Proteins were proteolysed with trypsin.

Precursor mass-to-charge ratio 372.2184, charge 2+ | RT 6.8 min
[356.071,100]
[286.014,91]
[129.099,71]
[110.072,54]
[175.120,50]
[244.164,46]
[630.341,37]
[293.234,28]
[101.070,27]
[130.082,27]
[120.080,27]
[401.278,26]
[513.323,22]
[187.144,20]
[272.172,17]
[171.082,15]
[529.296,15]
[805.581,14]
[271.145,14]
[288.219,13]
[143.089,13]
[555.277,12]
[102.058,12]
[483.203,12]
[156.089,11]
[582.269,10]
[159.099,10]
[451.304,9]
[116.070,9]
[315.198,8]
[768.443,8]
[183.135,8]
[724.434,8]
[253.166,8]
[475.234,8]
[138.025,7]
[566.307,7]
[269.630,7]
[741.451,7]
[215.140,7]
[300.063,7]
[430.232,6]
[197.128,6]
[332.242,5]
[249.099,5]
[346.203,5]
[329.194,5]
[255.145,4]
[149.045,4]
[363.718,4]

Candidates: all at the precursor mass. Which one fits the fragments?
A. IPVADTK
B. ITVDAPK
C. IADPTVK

Candidate B.

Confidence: 98%
Assigned peaks: 244.16 -> y2 | 315.20 -> y3 | 430.23 -> y4 | 529.30 -> y5 | 630.34 -> y6 | 215.14 -> b2 | 197.13 -> b2-H2O | 187.14 -> a2